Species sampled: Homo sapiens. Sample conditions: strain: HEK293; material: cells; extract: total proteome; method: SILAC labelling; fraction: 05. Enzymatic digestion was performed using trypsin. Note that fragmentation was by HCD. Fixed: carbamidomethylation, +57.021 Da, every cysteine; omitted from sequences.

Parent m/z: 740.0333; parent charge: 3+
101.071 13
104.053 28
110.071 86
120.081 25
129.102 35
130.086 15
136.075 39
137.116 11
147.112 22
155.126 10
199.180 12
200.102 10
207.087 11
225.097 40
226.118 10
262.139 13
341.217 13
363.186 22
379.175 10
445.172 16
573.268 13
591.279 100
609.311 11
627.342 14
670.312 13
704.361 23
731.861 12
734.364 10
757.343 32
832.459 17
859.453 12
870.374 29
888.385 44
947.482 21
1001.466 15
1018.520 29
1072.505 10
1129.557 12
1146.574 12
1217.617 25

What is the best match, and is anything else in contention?
  HSTSSIGSMLAQADKLPMTDK (prob. 0.99)

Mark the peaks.
101.071 is Q immonium | 104.053 is M immonium | 110.071 is H immonium | 129.102 is y1-H2O | 130.086 is y1-NH3 | 147.112 is y1 | 200.102 is int AQ | 207.087 is b2-H2O | 225.097 is b2 | 262.139 is y2 | 363.186 is y3 | 379.175 is b8^2 | 445.172 is int PMTD | 573.268 is y5-H2O | 591.279 is y5 | 609.311 is y11^2 | 670.312 is b7 | 704.361 is y6 | 757.343 is b8 | 832.459 is y7 | 870.374 is b9-H2O | 888.385 is b9 | 947.482 is y8 | 1001.466 is b10 | 1018.520 is y9 | 1072.505 is b11 | 1129.557 is y10-NH3 | 1146.574 is y10 | 1217.617 is y11

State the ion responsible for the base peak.
At m/z 591.279: y5, corresponding to the last 5 residues (PMTDK), charge 1+.

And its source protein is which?
Histone-lysine N-methyltransferase 2A (KMT2A, Q03164), residues 1001 to 1021.

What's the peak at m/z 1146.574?
The signal at m/z 1146.574 is annotated y10: the last 10 residues (QADKLPMTDK), charge 1+.

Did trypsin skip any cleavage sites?
Missed sites: 1, after K15.